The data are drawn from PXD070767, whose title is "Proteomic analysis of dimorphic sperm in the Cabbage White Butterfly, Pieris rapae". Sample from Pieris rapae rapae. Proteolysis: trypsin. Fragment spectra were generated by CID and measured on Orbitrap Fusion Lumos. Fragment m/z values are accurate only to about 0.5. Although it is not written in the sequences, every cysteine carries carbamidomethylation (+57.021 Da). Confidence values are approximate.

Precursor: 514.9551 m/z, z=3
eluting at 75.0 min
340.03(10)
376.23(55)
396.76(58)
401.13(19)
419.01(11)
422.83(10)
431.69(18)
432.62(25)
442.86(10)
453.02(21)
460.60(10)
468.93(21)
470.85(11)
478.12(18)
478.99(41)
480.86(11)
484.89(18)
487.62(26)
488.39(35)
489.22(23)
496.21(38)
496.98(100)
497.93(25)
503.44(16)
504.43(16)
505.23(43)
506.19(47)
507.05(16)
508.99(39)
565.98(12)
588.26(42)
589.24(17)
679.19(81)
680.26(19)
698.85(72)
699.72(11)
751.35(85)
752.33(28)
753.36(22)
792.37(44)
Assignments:
588.26  y(5)
751.35  y(6) +Y
376.23  y(6)(2+)
432.62  y(7)(2+) +I
679.19  b(6)
340.03  b(6)(2+)
792.37  b(7) +I
396.76  b(7)(2+)
478.12  b(8)(2+) +Y
698.85  b(12)(2+)
508.99  prec-H2O(3+)
589.24  y(5)+i
680.26  b(6)+i
752.33  y(6)+i
Interpretation: HIEADIIYTNLIK
Reliability: firm
Formula: C71H115N17O21 | Intensity explained: 49% | Cleavages seen: 4 of 12 | Measured neutral mass: 1541.843 Da | Stretches of unproven order: H1-I6, T9-I12